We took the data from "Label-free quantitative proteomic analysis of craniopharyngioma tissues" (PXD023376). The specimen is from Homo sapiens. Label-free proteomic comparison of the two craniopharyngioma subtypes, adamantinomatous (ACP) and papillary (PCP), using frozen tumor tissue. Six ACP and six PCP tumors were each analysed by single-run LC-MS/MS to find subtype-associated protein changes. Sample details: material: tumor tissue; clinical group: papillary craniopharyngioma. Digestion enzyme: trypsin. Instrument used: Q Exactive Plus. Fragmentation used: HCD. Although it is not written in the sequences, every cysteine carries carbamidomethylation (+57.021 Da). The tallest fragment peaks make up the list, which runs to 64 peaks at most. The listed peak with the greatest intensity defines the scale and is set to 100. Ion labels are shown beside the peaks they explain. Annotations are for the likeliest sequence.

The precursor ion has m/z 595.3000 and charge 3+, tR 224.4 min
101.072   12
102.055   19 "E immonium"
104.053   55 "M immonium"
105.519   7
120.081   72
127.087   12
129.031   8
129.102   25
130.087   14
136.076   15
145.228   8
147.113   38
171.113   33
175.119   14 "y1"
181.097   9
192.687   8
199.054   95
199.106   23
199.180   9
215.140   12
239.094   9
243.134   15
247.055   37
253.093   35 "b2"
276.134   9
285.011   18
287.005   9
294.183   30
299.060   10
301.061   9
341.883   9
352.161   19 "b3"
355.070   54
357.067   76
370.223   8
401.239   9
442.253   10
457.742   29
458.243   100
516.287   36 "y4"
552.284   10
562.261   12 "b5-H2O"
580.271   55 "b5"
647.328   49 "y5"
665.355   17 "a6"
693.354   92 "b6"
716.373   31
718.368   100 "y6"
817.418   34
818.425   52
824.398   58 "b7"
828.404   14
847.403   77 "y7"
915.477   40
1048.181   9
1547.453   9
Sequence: DHVLDLMLEAMNNLR (99%)
Formula: C75H126N22O24S2
Monoisotopic mass: 1782.8757 Da
Share of listed intensity explained: 38%
Bond coverage: 10 of 14
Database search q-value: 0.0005
Source protein: Polypeptide N-acetylgalactosaminyltransferase 6 (GALNT6, Q8NCL4)
Position in protein: 51-65
Measured neutral mass: 1782.878 Da
Residues whose order the peaks leave open: D1-H2, L4-D5, N12-L14